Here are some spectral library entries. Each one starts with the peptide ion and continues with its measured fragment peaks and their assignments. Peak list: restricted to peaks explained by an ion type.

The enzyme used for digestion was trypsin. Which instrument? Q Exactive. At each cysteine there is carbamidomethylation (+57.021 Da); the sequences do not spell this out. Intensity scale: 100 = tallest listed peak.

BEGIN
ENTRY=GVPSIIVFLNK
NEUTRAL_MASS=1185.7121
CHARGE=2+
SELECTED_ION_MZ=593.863
84.0813  16 [imm(K-NH3)]
86.0968  100 [imm(L/I)]
87.0558  4 [imm(N)]
120.0810  20 [imm(F)]
129.1025  42 [a2]
130.0865  5 [y1-NH3]
147.1130  13 [y1]
157.0972  15 [b2]
167.0818  7 [int(PS-H2O)]
173.1287  3 [int(SI-CO)]
183.1128  5 [int(SI-H2O)]
185.0922  19 [int(PS)]
200.1397  5 [int(LN-CO)]
201.1237  8 [int(SI)]
213.1606  2 [int(IV)]
227.1750  5 [int(II)]
228.1342  8 [int(LN)]
244.1297  4 [y2-NH3]
261.1563  24 [y2]
280.1660  8 [int(PSI-H2O)]
298.1761  12 [int(PSI)]
314.2085  2 [int(SII)]
360.2288  4 [int(IVF)]
374.2407  10 [y3]
411.2610  6 [int(PSII)]
521.3087  16 [y4]
620.3785  16 [y5]
733.4610  18 [y6]
846.5471  9 [y7]
933.5721  24 [y8]
1030.6279  5 [y9]
END
Conf.: confident, 99%